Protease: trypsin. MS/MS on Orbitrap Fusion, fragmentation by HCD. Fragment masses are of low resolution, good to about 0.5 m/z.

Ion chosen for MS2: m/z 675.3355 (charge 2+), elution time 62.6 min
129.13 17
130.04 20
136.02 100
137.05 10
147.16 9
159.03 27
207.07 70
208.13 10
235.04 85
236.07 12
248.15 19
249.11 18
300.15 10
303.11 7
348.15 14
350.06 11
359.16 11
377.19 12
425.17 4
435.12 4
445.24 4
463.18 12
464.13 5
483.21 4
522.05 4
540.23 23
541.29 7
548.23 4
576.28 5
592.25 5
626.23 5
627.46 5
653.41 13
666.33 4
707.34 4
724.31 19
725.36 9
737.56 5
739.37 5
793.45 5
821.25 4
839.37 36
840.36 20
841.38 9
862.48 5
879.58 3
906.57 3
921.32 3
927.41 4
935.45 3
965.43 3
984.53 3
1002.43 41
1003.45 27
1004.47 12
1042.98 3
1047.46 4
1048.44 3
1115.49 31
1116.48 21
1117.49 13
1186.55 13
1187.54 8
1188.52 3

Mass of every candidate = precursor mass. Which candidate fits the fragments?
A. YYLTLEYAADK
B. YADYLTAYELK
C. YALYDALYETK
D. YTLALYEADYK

Answer: C

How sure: 0.99
What each peak is: b2 at 235.04 | a2 at 207.07 | y8 at 1002.43 | y7 at 839.37 | y9 at 1115.49 | y8 iso1 at 1003.45 | y4 at 540.23 | y9 iso1 at 1116.48 | y7 iso1 at 840.36 | y1-NH3 at 130.04 | y2 at 248.15 | y6 at 724.31 | y1-H2O at 129.13 | b3 at 348.15 | y5 at 653.41 | y10 at 1186.55 | y3 at 377.19 | y3-H2O at 359.16 | y1 at 147.16 | y6 iso1 at 725.36 | y10 iso1 at 1187.54 | y4 iso1 at 541.29 | b5 at 626.23 | y6-NH3 at 707.34 | precursor-H2O++ at 666.33 | a4 at 483.21 | y8-H2O at 984.53